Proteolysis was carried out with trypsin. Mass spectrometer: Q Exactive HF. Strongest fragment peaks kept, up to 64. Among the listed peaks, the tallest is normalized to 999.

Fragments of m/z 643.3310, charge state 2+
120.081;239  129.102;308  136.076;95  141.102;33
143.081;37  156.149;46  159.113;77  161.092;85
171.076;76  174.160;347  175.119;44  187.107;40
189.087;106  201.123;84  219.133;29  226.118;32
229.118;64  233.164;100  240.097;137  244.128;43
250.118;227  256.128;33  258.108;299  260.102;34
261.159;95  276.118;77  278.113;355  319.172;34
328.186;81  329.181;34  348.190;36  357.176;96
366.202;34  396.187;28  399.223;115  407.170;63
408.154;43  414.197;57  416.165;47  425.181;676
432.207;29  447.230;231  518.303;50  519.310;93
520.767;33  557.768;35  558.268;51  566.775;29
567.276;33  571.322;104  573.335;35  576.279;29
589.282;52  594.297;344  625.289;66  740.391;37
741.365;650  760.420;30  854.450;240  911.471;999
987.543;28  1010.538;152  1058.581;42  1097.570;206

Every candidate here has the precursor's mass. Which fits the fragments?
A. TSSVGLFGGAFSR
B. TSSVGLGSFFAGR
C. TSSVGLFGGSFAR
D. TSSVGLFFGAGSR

Answer: D, TSSVGLFFGAGSR.

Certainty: 99%
Fragment ions:
mz,ion
175.119,y1
319.172,y3
447.230,y5
594.297,y6
741.365,y7
854.450,y8
911.471,y9
1010.538,y10
1097.570,y11
189.087,b2
276.118,b3
432.207,b5
171.076,b2-H2O
258.108,b3-H2O
357.176,b4-H2O
414.197,b5-H2O
161.092,a2
159.113,SV-CO internal
187.107,SV internal
226.118,SVG-H2O internal
233.164,LF-CO internal
244.128,SVG internal
261.159,LF internal
120.081,Imm-F